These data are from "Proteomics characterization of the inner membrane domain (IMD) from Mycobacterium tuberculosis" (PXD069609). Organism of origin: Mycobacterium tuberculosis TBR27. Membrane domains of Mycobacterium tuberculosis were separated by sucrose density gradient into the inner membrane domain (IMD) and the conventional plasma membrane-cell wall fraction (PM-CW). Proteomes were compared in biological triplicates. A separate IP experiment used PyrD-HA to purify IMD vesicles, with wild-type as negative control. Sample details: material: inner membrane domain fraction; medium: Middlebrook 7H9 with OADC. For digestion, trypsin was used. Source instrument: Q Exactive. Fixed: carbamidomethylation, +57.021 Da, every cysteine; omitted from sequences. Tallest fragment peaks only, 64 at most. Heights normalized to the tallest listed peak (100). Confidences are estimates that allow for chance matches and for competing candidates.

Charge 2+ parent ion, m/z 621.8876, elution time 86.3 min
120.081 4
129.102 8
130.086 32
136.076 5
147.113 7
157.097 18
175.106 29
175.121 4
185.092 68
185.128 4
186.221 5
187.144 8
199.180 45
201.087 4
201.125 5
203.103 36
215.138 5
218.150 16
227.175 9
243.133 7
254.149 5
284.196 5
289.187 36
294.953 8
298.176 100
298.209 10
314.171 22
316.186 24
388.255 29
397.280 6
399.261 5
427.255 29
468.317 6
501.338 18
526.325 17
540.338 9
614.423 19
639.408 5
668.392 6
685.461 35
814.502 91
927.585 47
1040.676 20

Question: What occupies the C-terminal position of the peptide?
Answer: K, that is, lysine.

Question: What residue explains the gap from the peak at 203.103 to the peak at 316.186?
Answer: The gap amounts to 113.083; the matching residue is leucine or isoleucine (L/I) at residue mass 113.084.

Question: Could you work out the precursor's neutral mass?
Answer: The expression (m/z − 1.00728) × 2 evaluates to 1241.761 Da.

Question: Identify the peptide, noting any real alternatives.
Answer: TTLIEALLVAAK
Chance of being right: 0.99

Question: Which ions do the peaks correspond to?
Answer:
| m/z | ion |
|---|---|
| 129.10 | y1-H2O |
| 130.09 | y1-NH3 |
| 147.11 | y1 |
| 175.11 | a2 |
| 185.09 | b2-H2O |
| 185.13 | internal AL |
| 187.14 | internal TL-CO |
| 199.18 | internal LI-CO |
| 201.09 | internal EA |
| 201.13 | y2-NH3 |
| 203.10 | b2 |
| 215.14 | internal TL |
| 218.15 | y2 |
| 227.18 | internal LI |
| 243.13 | internal IE |
| 284.20 | internal LVA |
| 289.19 | y3 |
| 298.18 | b3-H2O |
| 298.21 | internal ALL |
| 314.17 | internal IEA |
| 316.19 | b3 |
| 388.26 | y4 |
| 397.28 | internal ALLV |
| 427.26 | internal LIEA |
| 501.34 | y5 |
| 614.42 | y6 |
| 685.46 | y7 |
| 814.50 | y8 |
| 927.59 | y9 |
| 1040.68 | y10 |